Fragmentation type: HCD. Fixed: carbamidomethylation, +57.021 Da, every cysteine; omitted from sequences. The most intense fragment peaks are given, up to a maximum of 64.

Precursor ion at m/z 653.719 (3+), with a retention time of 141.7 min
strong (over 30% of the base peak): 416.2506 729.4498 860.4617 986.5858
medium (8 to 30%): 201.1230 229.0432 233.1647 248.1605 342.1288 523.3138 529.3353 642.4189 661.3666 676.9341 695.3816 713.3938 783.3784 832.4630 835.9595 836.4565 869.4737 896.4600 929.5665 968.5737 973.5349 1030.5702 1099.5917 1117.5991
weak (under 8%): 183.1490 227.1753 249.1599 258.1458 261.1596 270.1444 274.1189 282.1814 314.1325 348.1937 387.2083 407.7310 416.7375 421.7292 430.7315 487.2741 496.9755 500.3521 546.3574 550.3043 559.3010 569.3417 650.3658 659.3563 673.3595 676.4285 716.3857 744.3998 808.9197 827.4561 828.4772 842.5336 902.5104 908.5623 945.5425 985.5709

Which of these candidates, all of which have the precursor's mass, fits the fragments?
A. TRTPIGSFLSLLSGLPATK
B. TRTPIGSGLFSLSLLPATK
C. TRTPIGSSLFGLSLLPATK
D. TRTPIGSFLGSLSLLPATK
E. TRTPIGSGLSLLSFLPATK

Best fit: D
Per candidate, the matched b and y ions number 10 for A, 13 for B, 11 for C, 17 for D and 5 for E.

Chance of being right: 0.99
Fragment annotation:
416.2506,y4
729.4498,y7
860.4617,b8
986.5858,y10
713.3938,b7
529.3353,y5
1099.5917,b11-H2O
695.3816,b7-H2O
642.4189,y6
968.5737,y10-H2O
1117.5991,b11
233.1647,int FL-CO
832.4630,a8
929.5665,y9
201.1230,int SL
248.1605,y2
1030.5702,b10
421.7292,b8-H2O²⁺
659.3563,b13²⁺
282.1814,int LPA
842.5336,y8
550.3043,b11-H2O²⁺
270.1444,int PAT
487.2741,b9²⁺
569.3417,b5
227.1753,int LL
430.7315,b8²⁺
348.1937,b7-H2O²⁺
261.1596,int FL
258.1458,int IGS
559.3010,b11²⁺